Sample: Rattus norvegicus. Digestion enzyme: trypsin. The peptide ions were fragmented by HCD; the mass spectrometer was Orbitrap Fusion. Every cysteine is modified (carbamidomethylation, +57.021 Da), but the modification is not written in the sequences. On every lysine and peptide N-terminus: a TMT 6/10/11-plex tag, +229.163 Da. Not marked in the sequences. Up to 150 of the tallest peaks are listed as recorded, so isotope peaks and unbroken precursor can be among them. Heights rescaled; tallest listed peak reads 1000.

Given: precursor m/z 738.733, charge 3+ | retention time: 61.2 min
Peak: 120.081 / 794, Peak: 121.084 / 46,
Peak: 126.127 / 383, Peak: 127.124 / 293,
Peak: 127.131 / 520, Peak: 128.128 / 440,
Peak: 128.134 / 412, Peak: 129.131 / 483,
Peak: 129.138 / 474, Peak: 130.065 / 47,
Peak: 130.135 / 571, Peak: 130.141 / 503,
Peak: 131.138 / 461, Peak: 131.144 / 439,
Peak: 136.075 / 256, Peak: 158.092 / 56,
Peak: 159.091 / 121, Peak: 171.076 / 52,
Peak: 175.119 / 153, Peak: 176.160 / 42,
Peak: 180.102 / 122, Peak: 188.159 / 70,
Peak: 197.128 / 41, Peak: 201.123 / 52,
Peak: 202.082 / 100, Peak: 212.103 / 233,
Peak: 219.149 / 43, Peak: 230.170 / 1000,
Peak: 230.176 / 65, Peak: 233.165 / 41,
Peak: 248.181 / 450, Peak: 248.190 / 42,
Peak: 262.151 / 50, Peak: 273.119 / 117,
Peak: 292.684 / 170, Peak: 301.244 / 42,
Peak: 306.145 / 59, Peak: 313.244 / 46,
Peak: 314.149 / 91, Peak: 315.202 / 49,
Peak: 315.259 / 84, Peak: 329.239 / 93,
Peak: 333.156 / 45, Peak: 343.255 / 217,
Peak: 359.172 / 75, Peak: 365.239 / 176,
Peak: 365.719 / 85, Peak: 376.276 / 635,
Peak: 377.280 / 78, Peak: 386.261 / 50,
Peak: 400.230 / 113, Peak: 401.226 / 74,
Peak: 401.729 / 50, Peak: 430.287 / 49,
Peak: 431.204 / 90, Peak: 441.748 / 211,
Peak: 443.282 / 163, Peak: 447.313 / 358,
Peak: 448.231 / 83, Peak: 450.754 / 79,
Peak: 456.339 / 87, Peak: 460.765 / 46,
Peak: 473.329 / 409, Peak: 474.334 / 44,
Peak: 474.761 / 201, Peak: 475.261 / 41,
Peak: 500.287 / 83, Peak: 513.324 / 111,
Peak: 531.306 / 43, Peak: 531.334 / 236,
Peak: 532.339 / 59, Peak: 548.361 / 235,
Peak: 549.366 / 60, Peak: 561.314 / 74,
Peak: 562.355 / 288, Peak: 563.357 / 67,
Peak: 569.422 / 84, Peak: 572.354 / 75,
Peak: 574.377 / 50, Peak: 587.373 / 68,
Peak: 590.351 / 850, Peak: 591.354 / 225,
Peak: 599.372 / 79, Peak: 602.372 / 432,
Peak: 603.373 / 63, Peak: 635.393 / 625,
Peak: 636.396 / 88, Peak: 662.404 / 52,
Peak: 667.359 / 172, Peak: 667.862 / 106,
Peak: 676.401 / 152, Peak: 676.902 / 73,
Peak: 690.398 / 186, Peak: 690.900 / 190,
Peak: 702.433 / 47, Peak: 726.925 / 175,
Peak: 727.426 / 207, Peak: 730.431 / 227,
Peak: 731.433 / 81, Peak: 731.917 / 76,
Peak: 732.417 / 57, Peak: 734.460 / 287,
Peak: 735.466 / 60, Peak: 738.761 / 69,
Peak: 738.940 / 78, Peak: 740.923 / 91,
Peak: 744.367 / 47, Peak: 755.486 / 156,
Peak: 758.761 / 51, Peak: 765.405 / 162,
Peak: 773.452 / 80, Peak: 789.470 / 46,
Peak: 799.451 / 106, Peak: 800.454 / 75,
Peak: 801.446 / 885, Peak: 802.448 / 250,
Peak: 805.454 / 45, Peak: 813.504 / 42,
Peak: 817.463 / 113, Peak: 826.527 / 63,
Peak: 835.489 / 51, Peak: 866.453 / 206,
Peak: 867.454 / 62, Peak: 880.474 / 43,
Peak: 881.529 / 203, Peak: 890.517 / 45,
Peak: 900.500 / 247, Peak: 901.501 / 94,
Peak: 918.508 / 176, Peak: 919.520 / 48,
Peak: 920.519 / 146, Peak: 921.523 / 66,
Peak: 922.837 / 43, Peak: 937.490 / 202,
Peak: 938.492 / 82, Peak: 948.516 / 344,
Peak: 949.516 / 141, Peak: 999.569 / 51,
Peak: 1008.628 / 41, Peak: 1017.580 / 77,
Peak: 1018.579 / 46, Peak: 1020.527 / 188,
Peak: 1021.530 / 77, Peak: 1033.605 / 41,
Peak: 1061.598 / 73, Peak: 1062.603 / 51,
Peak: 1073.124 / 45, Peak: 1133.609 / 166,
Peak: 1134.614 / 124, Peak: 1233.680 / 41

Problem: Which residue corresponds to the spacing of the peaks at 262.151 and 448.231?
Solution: Peak-to-peak difference 186.080; matches tryptophan (W), residue mass 186.079.

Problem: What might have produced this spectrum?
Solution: LSTAQSTVLM[Oxidation]ATGFIWSR
Confidence in the match: 99%
Next best: none close

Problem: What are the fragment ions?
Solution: 230.17 -> tag ion | 120.08 -> F immonium | 130.14 -> reporter | 127.13 -> reporter | 130.14 -> reporter | 129.13 -> reporter | 129.14 -> reporter | 131.14 -> reporter | 128.13 -> reporter | 131.14 -> reporter | 602.37 -> b4 | 128.13 -> reporter | 126.13 -> reporter | 127.12 -> reporter | 900.50 -> b7-H2O | 531.33 -> b3 | 730.43 -> b5 | 343.26 -> b1 | 866.45 -> y7 | 937.49 -> y8 | 1020.53 -> y9-CH4SO | 918.51 -> b7 | 1133.61 -> y10-CH4SO | 765.41 -> y6 | 175.12 -> y1 | 1134.61 -> y10-CH4SO M+1 | 159.09 -> W immonium | 817.46 -> b6 | 513.32 -> b3-H2O | 799.45 -> b6-H2O | 901.50 -> b7-H2O M+1 | 431.20 -> y3-NH3 | 315.26 -> a1 | 448.23 -> y3 | 938.49 -> y8 M+1 | 731.43 -> b5 M+1 | 1017.58 -> b8 | 1021.53 -> y9-CH4SO M+1 | 800.45 -> b6-H2O M+1 | 561.31 -> y4 | 603.37 -> b4 M+1 | 867.45 -> y7 M+1 | 532.34 -> b3 M+1 | 306.15 -> TGF internal | 158.09 -> y1-NH3 | 999.57 -> b8-H2O | 574.38 -> a4 | 262.15 -> y2 | 430.29 -> b2 | 919.52 -> b7 M+1 | 702.43 -> a5 | 1018.58 -> b8 M+1 | 121.08 -> F immonium M+1 | 789.47 -> a6 | 890.52 -> a7
Probably co-isolated: VGGFPNFLSNAFVSTAK, 3+, precursor 738.75. Ions: 376.28 -> y1 | 386.26 -> b2 | 443.28 -> b3 | 447.31 -> y2 | 548.36 -> y3 | 590.35 -> b4 | 635.39 -> y4 | 734.46 -> y5 | 801.45 -> b6 | 881.53 -> y6 | 948.52 -> b7 | 1061.60 -> b8